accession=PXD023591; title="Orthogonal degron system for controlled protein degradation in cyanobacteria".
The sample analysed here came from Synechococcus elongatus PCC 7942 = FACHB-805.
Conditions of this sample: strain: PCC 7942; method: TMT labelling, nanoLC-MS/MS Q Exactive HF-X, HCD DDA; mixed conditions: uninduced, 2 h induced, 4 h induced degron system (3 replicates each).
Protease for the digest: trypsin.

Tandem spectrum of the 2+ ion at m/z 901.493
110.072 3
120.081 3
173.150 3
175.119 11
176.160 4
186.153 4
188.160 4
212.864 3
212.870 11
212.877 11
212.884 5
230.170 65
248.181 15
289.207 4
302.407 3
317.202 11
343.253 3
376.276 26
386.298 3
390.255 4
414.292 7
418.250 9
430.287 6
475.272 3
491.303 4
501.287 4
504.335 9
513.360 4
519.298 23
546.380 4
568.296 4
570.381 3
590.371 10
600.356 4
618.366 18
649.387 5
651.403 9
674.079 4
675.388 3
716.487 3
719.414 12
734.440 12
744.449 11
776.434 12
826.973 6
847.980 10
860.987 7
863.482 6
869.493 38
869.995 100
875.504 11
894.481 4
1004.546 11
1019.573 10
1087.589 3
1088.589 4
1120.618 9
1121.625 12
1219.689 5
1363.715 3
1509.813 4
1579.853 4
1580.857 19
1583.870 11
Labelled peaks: 376.28 is y(1), 504.34 is y(2), 651.40 is y(3), 317.20 is b(1), 418.25 is b(2), 519.30 is b(3), 618.37 is b(4), 719.41 is b(5), 776.43 is b(6), 875.50 is b(7), 1004.55 is b(8), 734.44 is y(4)-CH4SO, 863.48 is y(5)-CH4SO, 1019.57 is y(7)-CH4SO, 1120.62 is y(8)-CH4SO, 1219.69 is y(9)-CH4SO, 501.29 is b(3)-H2O, 600.36 is b(4)-H2O, 1087.59 is b(9)-CH4SO, 289.21 is a(1), 390.26 is a(2), 491.30 is a(3), 590.37 is a(4), 869.49 is p-CH4SO++, 120.08 is F immonium, 230.17 is whole tag, 1088.59 is b(9)-CH4SO 13C, 1121.63 is y(8)-CH4SO 13C
Possible peptides:
#1 (+229.16)-STTVTGVEM(+15.99)FQK(+229.16) (secure, 99%)
Share of listed intensity explained: 52%
Bonds covered: 11 of 11
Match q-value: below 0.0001
Source protein: Elongation factor Tu (tuf, P33171)
Species: Synechococcus elongatus
Observed mass: 1800.971 Da